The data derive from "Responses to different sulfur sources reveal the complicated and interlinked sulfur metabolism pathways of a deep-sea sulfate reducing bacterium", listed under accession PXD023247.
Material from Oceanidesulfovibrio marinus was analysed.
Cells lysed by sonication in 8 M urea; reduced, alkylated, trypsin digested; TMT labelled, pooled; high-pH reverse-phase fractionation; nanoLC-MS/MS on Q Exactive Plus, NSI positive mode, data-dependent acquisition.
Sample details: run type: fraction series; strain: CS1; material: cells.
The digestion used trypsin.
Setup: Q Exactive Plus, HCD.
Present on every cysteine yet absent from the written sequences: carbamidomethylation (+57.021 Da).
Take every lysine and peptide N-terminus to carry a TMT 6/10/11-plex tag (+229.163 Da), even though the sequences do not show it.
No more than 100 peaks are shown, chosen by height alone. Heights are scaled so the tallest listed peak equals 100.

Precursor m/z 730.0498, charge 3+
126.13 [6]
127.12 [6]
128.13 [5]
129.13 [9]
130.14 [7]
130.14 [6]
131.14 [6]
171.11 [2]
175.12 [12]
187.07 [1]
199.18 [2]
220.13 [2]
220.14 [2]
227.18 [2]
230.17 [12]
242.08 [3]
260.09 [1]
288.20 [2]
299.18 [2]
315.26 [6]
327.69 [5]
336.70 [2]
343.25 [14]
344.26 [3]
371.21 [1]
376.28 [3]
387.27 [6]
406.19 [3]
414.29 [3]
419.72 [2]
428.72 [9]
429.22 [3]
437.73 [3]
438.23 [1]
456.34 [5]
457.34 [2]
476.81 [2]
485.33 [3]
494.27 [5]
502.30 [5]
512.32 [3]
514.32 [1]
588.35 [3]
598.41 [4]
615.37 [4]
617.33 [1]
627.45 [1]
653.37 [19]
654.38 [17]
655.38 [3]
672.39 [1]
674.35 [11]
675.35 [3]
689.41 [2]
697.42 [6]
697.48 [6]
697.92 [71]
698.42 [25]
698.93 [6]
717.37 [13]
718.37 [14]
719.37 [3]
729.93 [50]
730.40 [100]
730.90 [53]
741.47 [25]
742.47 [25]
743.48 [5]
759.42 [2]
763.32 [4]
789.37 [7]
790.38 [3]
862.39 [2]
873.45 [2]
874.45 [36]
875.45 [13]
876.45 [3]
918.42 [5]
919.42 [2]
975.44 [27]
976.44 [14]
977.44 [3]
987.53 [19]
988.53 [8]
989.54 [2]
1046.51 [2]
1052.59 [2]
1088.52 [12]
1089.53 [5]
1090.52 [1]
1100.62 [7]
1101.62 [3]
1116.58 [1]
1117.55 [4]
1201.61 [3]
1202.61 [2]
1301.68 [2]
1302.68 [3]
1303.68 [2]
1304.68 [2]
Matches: {"GLGGTGSDIILGEDGDDVLR": "very strong"}
Modified residues: only the fixed ones; Molecular formula: C89[13C]4H155N24[15N]O35; Monoisotopic mass: 2187.1222 Da; Precursor mass error: +2.5 ppm; Backbone bonds with an ion: 16 of 19; Neutral mass: 2187.128 Da; Residues whose order the peaks leave open: G1-G4
Fragment annotation:
874.45	b8
975.44	y9
987.53	b9
976.44	y9 isotope
875.45	b8 isotope
1088.52	y10
175.12	y1
230.17	cleaved tag
674.35	y6
129.13	reporter ion
988.53	b9 isotope
1100.62	b10
789.37	y7
130.14	reporter ion
387.27	y3
126.13	reporter ion
131.14	reporter ion
130.14	reporter ion
127.12	reporter ion
918.42	y8
128.13	reporter ion
1089.53	y10 isotope
502.30	y4
615.37	b5
1101.62	b10 isotope
1201.61	y11
675.35	y6 isotope
790.38	y7 isotope
876.45	b8 2nd isotope
242.08	internal-GSD-H2O
977.44	y9 2nd isotope
288.20	y2
989.54	b9 2nd isotope
759.42	b7
919.42	y8 isotope
1202.61	y11 isotope
1090.52	y10 2nd isotope
672.39	b6
514.32	b4
617.33	y5
260.09	internal-GSD
Probable co-eluting peptide: LAALVPMEACR (2+), giving y3 406.19, b2 414.29, b3 485.33, b4 598.41, b5 697.48, y6 763.32, y7 862.39, y9 1046.51, y10 1117.55